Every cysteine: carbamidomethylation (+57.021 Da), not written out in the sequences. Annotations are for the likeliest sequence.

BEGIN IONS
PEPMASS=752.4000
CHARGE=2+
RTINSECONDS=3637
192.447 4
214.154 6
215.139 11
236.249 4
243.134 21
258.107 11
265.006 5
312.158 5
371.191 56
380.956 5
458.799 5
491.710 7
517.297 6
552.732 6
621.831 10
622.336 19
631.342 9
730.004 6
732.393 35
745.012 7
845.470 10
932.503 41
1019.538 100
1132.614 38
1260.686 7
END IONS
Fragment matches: y4+ = 517.297; y5+ +N = 631.342; y6+ +T = 732.393; y7+ +I = 845.470; y8+ +S = 932.503; y9+ +S = 1019.538; y10+ +I = 1132.614; y11+ +Q = 1260.686; b2+ +IE = 243.134; b3+ +Q = 371.191; y11-H2O++ = 621.831; y11-NH3++ = 622.336; a2+ = 215.139; int. EQ = 258.107
Proposed peptide: IEQISSITNQELK at M+1
Est. probability: 0.90
Also possible: none
Modified residues: none
Molecular formula: C64H111N17O24
From protein: Intraflagellar transport protein 74 homolog (IFT74, Q96LB3)
Protein positions: 407-419
Organism: Homo sapiens
Neutral mass: 1502.785 Da (M+1 peak)
Residues whose order the peaks leave open: I1-E2, Q10-K13

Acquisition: Organism of origin: Homo sapiens. Recorded for this sample: material: cerebrospinal fluid microvesicles. Digestion protease: trypsin. Precursors were fragmented using HCD.